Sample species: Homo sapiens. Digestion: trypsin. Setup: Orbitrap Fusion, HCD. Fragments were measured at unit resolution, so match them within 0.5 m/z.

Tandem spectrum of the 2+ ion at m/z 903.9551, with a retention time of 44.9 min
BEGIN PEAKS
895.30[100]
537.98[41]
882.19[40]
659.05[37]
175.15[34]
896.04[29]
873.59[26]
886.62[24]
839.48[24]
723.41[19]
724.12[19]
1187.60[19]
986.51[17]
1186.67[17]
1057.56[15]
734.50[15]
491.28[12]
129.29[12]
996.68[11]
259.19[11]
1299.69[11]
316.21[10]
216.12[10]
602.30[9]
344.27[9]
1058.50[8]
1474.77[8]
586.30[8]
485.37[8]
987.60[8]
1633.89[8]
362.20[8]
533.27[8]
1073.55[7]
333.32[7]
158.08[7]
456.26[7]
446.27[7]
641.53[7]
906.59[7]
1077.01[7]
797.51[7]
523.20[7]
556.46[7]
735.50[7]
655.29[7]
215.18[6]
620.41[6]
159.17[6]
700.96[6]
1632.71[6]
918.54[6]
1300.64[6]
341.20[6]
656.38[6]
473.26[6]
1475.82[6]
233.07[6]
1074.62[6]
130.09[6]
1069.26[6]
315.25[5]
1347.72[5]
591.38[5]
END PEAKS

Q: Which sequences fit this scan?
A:
  MTEELEALRNSSLGTR: secure, 99%

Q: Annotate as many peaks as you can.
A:
  175.15 y1
  333.32 y3
  446.27 y4
  533.27 y5
  620.41 y6
  734.50 y7
  537.98 y10²⁺
  659.05 y12²⁺
  723.41 y13²⁺
  233.07 b2
  362.20 b3
  491.28 b4
  1073.55 b9
  1187.60 b10
  1474.77 b13
  1632.71 b15
  158.08 y1-NH3
  259.19 y2-NH3
  315.25 y3-H2O
  316.21 y3-NH3
  873.59 y8-NH3
  986.51 y9-NH3
  1057.56 y10-NH3
  1186.67 y11-NH3
  1299.69 y12-NH3
  215.18 b2-H2O
  216.12 b2-NH3
  344.27 b3-H2O
  473.26 b4-H2O
  586.30 b5-H2O
  602.30 y6-H2O or y11²⁺
  895.30 precursor-H2O²⁺
  735.50 y7 13C
  987.60 y9-NH3 13C
  1058.50 y10-NH3 13C
  1300.64 y12-NH3 13C
  1475.82 b13 13C

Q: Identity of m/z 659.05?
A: The m/z 659.05 peak is y12²⁺, meaning the last 12 residues (LEALRNSSLGTR), charge 2+.

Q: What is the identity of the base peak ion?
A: Ion: precursor-H2O²⁺. m/z: 895.30. Corresponds to the whole peptide after loss of water.

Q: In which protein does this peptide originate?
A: Serine/threonine-protein kinase MRCK alpha (CDC42BPA, Q5VT25), residues 845 to 860.